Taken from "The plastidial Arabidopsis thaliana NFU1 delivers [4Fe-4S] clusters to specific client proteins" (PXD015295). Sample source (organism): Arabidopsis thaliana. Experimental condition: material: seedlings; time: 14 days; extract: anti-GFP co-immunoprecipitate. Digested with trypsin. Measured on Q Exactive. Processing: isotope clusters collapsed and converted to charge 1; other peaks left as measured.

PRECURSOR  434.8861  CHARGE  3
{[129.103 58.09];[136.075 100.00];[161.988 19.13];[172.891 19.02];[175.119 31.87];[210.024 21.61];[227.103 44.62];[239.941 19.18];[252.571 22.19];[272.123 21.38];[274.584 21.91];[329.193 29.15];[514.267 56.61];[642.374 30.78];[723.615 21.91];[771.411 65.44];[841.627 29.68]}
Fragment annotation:
* 175.119 = y1+
* 329.193 = y3+
* 514.267 = y5+
* 642.374 = y6+
* 771.411 = y7+
* 272.123 = b3+
* 227.103 = int. PE
* 136.075 = immonium Y
Likeliest peptide: DGVYPEKANPGR 99%
Theoretical neutral mass: 1301.6364 Da
Precursor error: +0.0 ppm
Explained intensity: 62%
Cleavages seen: 6 of 11
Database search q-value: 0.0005
Residues whose order the peaks leave open: D1-V3, Y4-P5, A8-N9, P10-G11